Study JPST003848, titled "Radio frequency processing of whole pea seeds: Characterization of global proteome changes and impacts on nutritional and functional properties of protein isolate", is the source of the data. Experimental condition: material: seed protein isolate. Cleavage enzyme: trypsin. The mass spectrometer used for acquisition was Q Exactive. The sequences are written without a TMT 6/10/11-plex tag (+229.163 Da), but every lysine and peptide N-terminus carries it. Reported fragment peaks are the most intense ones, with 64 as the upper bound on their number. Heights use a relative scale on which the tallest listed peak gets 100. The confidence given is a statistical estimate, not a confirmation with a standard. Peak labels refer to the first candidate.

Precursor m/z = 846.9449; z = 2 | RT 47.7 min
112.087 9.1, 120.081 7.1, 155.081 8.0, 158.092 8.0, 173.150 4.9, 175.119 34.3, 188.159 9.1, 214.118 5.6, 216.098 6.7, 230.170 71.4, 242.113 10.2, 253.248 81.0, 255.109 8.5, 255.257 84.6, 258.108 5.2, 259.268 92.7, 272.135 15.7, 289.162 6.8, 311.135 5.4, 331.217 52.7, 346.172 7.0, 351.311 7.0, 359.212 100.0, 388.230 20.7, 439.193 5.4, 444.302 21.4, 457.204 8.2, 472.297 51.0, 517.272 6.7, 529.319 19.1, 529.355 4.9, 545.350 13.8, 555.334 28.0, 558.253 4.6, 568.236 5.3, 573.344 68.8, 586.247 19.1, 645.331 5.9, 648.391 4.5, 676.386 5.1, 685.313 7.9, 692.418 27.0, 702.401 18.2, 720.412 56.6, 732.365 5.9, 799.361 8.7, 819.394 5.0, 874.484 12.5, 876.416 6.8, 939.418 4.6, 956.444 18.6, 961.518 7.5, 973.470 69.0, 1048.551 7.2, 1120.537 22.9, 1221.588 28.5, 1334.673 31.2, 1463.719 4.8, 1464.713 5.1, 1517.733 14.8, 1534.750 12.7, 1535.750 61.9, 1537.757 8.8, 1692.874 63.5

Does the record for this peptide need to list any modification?
None to report.

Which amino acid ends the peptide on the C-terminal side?
R (arginine).

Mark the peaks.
{"y1+": 175.119, "y2+": 289.162, "y3+": 388.230, "y4+": 517.272, "y5+": 645.331, "y6+": 732.365, "y7+": 819.394, "y8+": 876.416, "y9+": 973.470, "y10+": 1120.537, "y11+": 1221.588, "y12+": 1334.673, "b1+": 359.212, "b2+": 472.297, "b3+": 573.344, "b4+": 720.412, "b6+": 874.484, "b7+": 961.518, "b8+": 1048.551, "y1-NH3+": 158.092, "y2-NH3+": 272.135, "y9-NH3+": 956.444, "b3-H2O+": 555.334, "b4-H2O+": 702.401, "a1+": 331.217, "a2+": 444.302, "a3+": 545.350, "a4+": 692.418, "prec+": 1692.874, "int(PG)": 155.081, "int(VN)": 214.118, "int(SQ)": 216.098, "int(PGS)": 242.113, "int(QE)": 258.108, "int(PGSSQ)": 457.204, "int(PGSSQE)": 586.247, "imm(R-NH3)": 112.087, "imm(F)": 120.081, "tag ion": 230.170}

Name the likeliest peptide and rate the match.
{"ELTFPGSSQEVNR": "high"}

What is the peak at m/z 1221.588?
m/z: 1221.588 | Ion: y11+ | Description: the last 11 residues (TFPGSSQEVNR), charge 1+

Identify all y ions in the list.
y1, y2, y3, y4, y5, y6, y7, y8, y9, y10, y11 and y12.

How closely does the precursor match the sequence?
+4.2 ppm, based on a calculated m/z of 846.9414.

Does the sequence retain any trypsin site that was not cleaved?
None present.